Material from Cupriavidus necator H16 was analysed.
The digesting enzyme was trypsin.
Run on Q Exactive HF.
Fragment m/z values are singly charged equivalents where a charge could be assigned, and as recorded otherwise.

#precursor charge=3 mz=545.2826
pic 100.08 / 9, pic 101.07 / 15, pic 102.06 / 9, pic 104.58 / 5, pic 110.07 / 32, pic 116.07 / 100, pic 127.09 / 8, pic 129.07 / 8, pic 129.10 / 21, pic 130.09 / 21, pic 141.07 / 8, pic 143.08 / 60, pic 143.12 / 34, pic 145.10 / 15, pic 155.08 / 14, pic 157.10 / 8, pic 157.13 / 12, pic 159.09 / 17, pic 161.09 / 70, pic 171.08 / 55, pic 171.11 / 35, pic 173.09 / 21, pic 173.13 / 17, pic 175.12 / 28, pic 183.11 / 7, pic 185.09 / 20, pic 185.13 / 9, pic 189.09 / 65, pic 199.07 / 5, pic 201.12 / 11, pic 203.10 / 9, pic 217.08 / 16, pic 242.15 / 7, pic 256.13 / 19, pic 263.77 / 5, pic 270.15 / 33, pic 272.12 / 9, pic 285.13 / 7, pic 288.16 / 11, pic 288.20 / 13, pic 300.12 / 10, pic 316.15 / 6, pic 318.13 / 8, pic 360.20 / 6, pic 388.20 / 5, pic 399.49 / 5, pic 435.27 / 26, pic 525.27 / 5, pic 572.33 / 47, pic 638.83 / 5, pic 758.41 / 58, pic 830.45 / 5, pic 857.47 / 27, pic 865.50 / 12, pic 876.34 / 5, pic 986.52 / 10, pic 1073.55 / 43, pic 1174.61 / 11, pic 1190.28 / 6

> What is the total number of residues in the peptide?
Peptide length = 14 residues.

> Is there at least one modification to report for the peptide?
No modifications to list.

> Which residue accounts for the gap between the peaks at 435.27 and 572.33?
Between the peaks lies a gap of 137.06, matching histidine (H), for which the residue mass is 137.06.

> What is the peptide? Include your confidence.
{"STVATTSEVWHFLR": 0.99}

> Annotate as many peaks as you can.
y1 = 175.12, y2 = 288.20, y3 = 435.27, y4 = 572.33, y5 = 758.41, y6 = 857.47, y7 = 986.52, y8 = 1073.55, y9 = 1174.61, b2 = 189.09, b3 = 288.16, b2-H2O = 171.08, b3-H2O = 270.15, a2 = 161.09, internal VA-CO = 143.12, internal AT-CO = 145.10, internal AT-H2O = 155.08, internal VA = 171.11, internal AT = 173.09, internal TV-CO = 173.13, internal TV-H2O = 183.11, internal TT-H2O = 185.09, internal SE-H2O = 199.07, internal TV = 201.12, internal TT = 203.10, internal SE = 217.08, internal HF = 285.13, internal TSE-H2O = 300.12, internal SEV = 316.15, internal TSE = 318.13, E immonium = 102.06, H immonium = 110.07, W immonium = 159.09